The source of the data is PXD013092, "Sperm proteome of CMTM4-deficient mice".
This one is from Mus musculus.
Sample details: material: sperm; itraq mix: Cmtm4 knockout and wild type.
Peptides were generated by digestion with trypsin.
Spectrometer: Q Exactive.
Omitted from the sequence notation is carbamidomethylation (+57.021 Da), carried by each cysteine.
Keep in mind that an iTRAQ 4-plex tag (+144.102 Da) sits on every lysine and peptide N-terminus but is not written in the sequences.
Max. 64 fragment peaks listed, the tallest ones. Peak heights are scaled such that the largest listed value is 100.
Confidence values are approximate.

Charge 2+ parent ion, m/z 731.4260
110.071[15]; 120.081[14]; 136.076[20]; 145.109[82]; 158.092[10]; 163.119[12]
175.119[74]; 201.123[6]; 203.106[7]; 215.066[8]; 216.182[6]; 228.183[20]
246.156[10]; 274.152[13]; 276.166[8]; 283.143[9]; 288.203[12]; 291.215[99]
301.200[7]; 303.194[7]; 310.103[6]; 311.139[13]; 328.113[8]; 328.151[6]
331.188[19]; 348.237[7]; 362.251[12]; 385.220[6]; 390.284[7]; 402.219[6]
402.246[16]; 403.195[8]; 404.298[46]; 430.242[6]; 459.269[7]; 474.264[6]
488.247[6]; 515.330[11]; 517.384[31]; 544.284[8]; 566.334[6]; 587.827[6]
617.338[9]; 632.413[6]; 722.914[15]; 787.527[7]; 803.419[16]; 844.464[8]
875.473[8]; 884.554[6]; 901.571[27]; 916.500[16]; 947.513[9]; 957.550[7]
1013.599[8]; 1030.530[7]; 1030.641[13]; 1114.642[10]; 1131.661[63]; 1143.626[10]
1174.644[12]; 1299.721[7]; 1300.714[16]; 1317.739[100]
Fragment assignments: 145.11: cleaved tag; 158.09: y1-17; 175.12: y1; 288.20: y2; 303.19: a1; 331.19: b1; 385.22: y3-17; 402.25: y3; 474.26: b5^2; 515.33: y4; 566.33: y8^2; 587.83: b7^2; 617.34: TENK internal; 722.91: prec-17^2; 787.53: y5; 901.57: y6; 947.51: b5; 1114.64: y8-17; 1131.66: y8; 1174.64: b7
First choice: WTENKLNLR
Confidence: 0.99
Modified residues: only the fixed ones
Elemental formula: C60[13C]6H108N18[15N]2O17
Monoisotopic mass: 1460.8343 Da
Error: +2.1 ppm
Cleavages seen: 7 of 8
Protein match: Flavin-containing monooxygenase (Gm4846, B2RWH8)
Precursor neutral mass: 1460.837 Da